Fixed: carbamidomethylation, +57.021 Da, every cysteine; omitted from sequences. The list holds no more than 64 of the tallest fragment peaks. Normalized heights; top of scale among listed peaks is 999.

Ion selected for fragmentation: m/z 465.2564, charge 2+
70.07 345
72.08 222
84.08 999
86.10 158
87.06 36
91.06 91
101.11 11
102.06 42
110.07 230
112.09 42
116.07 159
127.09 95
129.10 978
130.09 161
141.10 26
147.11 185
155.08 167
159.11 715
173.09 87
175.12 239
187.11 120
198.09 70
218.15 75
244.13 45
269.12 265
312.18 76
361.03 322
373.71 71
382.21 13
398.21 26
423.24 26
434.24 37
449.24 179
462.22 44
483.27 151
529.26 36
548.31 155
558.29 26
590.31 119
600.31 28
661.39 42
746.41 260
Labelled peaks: 70.07 [a1]; 72.08 [immonium V]; 86.10 [immonium L/I]; 87.06 [immonium N]; 110.07 [immonium H]; 112.09 [immonium R-NH3]; 127.09 [a2]; 155.08 [b2]; 175.12 [y1]; 269.12 [b3]; 312.18 [y2]; 382.21 [b4]; 449.24 [y3]; 548.31 [y4]; 661.39 [y5]
First choice: [Delta:H(2)C(2)]-AGNLVHHR
Estimated probability: 85%
Mods: an acetaldehyde adduct on the N-terminus; Monoisotopic mass: 928.4991 Da; Precursor error: -1.0 ppm; Intensity explained: 32%; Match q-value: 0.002; Measured neutral mass: 928.498 Da

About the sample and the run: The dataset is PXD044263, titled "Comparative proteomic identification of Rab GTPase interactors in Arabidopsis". The sample was sourced from Arabidopsis thaliana. Peptides were produced with trypsin as the protease. Run on Q Exactive.